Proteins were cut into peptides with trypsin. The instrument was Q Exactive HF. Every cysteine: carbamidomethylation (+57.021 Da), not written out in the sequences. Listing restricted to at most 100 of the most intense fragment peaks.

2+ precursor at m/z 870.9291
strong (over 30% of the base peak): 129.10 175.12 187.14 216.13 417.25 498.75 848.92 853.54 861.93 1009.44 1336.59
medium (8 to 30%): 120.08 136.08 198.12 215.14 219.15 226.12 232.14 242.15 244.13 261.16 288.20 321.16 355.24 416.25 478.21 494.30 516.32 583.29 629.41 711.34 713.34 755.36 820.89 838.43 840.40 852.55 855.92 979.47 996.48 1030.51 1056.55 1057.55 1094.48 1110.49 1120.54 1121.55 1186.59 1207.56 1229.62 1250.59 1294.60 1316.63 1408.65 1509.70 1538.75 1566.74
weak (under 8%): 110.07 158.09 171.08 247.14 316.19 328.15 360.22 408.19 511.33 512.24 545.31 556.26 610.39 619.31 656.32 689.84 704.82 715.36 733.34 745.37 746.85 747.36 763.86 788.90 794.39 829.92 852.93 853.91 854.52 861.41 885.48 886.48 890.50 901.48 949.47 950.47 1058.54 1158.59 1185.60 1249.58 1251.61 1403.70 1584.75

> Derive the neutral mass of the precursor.
By the relation M = (m/z − 1.00728) × 2, M is 1739.844 Da.

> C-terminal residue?
R, that is, arginine.

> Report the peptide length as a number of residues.
15 residues in total.

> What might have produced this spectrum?
TLTNSLDREQASSYR [high]

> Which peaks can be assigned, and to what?
498.75 -> y8(2+); 861.93 -> p-H2O(2+); 175.12 -> y1; 187.14 -> a2; 1509.70 -> y13-NH3; 840.40 -> y7; 215.14 -> b2; 1094.48 -> y9-NH3; 1566.74 -> b14; 1294.60 -> y11-NH3; 1538.75 -> a14; 711.34 -> y6; 1408.65 -> y12-NH3; 136.08 -> immonium Y; 1207.56 -> y10-NH3; 996.48 -> y8; 1030.51 -> b9; 979.47 -> y8-NH3; 583.29 -> y5; 321.16 -> y2-NH3; 1229.62 -> b11; 713.34 -> y12(2+); 1316.63 -> b12; 755.36 -> y13-NH3(2+); 158.09 -> y1-NH3; 512.24 -> y4; 656.32 -> y11(2+); 1403.70 -> b13; 763.86 -> y13(2+); 901.48 -> b8; 704.82 -> y12-NH3(2+); 1158.59 -> b10; 316.19 -> b3; 745.37 -> b7; 408.19 -> y3-NH3; 556.26 -> y9(2+)

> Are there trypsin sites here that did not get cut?
1, located after R8.

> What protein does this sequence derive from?
Desmoglein-3 (DSG3, P32926), residues 220 to 234.

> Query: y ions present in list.
y1, y4, y5, y6, y7, y8, y9, y11, y12 and y13.